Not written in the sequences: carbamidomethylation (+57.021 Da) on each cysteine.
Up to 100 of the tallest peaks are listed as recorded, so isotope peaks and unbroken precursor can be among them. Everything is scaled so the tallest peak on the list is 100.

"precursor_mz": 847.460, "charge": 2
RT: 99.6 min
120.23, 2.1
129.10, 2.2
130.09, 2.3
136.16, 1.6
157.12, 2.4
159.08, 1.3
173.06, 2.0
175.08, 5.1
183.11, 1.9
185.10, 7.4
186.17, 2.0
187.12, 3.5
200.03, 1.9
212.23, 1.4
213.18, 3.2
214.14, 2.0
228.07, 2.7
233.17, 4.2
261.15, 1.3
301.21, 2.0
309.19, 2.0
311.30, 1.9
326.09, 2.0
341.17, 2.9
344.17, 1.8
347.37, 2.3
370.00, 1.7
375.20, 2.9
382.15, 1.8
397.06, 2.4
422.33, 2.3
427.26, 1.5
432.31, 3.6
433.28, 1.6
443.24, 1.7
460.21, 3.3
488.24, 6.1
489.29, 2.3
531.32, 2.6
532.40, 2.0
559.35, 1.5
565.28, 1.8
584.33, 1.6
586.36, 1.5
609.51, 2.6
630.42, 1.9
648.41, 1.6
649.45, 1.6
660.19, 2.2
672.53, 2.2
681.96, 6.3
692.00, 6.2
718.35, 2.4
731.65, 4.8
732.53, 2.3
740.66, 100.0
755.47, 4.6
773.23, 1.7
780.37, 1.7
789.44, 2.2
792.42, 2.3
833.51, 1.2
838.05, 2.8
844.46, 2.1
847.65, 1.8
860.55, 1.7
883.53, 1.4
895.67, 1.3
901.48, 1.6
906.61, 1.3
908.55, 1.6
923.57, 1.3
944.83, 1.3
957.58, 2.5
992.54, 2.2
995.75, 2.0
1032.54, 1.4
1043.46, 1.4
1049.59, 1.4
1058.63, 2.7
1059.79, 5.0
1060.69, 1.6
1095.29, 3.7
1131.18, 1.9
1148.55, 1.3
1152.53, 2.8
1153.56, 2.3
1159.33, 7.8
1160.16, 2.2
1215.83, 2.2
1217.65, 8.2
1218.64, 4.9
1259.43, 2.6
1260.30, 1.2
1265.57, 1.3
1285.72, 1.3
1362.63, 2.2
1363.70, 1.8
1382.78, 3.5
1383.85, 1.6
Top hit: DVPPNLTLQLDEALR
Confidence: 99%
Alternative assignments: nothing close
Chemical formula: C74H124N20O25 | Calculated mass: 1692.9046 Da | Explained intensity: 41% | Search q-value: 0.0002 | Measured neutral mass: 1692.905 Da | Order not fixed by the main ion series: D1-V2, P4-L6, Q9-D11, E12-L14
Annotation: 157.12 y1-H2O | 175.08 y1 | 187.12 a2 | 341.17 y3-H2O | 488.24 y4 | 489.29 y4 13C | 692.00 y12++ | 740.66 y13++ | 844.46 y7 | 957.58 y8 | 1058.63 y9 | 1382.78 y12 | 1383.85 y12 13C

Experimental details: The analysed material came from Mycolicibacterium smegmatis. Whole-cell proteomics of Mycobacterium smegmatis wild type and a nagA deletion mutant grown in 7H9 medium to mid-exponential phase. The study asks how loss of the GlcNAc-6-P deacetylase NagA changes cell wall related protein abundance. Experimental condition: material: whole cells; medium: Middlebrook 7H9; time: mid-exponential phase (OD600 0.8); genotype: nagA deletion mutant. Digest: trypsin. Mass spectrometer used: Orbitrap Fusion. Fragment m/z values are accurate only to about 0.5.